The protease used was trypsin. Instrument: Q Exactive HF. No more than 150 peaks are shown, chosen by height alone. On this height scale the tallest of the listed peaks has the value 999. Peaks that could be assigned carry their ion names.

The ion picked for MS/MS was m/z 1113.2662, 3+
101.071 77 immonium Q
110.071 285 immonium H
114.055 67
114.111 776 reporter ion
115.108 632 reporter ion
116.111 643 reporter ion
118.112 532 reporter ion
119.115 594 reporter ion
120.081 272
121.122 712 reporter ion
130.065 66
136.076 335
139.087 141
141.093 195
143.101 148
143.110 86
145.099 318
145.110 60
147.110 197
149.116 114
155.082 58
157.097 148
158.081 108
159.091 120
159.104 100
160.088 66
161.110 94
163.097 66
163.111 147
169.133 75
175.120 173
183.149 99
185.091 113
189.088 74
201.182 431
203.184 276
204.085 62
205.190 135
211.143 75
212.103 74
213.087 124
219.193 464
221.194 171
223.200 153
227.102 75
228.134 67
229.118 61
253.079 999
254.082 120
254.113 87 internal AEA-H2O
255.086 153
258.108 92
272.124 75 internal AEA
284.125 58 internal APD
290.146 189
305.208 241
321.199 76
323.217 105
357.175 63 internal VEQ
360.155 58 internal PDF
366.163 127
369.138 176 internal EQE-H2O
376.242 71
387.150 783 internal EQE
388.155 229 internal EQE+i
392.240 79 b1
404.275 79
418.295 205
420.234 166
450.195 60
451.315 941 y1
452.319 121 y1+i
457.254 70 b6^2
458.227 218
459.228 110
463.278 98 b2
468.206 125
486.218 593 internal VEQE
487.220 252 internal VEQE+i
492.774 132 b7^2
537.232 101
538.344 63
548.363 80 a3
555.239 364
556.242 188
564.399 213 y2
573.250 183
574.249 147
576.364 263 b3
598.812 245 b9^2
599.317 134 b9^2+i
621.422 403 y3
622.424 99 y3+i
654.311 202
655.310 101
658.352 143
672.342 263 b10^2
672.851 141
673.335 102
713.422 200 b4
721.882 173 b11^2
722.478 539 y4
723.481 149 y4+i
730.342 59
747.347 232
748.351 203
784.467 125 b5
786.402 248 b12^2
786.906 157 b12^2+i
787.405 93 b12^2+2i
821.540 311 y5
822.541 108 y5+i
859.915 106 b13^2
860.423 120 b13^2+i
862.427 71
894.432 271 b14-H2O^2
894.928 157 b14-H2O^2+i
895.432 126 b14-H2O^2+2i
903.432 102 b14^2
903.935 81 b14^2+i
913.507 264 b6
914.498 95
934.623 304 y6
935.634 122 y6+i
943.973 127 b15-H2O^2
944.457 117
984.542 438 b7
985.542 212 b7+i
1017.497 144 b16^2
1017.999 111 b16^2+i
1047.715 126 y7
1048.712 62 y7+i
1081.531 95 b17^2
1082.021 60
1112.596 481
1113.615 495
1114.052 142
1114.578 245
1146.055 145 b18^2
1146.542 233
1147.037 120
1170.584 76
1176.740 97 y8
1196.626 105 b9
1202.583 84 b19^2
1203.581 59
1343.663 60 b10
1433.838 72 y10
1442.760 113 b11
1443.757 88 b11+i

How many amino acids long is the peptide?
Number of residues: 25.

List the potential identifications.
(+304.21)-SAIHAEAPDFVEM(+15.99)SVEQEILVTGIK(+304.21)
Confidence: 99%

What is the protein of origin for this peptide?
ATP synthase subunit beta (D2CNK5), residues 161 to 185; number of other genes with the same peptide: 2.

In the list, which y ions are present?
y1, y2, y3, y4, y5, y6, y7, y8 and y10.

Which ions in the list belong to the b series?
b1, b2, b3, b4, b5, b6, b7, b9, b10, b11, b12, b13, b14, b16, b17, b18 and b19.

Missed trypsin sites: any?
No.